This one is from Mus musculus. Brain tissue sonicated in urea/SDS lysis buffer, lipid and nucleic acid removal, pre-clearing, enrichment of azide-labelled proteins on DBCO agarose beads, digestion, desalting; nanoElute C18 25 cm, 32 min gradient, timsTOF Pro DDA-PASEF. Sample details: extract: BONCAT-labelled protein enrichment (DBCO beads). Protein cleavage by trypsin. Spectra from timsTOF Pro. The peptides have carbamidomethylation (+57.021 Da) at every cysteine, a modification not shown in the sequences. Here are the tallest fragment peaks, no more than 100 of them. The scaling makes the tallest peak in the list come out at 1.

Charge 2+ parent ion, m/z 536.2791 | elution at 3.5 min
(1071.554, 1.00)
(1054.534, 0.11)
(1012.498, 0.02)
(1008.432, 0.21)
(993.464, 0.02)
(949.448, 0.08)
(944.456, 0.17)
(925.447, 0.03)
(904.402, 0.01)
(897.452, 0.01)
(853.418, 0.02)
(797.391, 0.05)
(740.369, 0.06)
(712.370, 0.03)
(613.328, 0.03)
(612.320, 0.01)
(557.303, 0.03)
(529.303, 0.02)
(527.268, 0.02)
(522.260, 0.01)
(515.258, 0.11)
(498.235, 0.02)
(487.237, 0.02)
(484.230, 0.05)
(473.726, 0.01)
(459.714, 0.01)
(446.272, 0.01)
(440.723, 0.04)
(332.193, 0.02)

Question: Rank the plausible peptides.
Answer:
  RGTAEPQGQK, 99%

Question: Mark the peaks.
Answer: 1071.554 p, 515.258 b5, 740.369 b7, 797.391 b8, 557.303 y5, 925.447 b9, 712.370 a7, 332.193 y3, 498.235 b5-NH3, 897.452 a9

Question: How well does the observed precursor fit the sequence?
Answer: Theory gives m/z 536.2807; the error is then -3.0 ppm.

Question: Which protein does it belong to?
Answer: Phosphatidylserine lipase ABHD16A (Abhd16a, Q9Z1Q2), residues 271 to 280.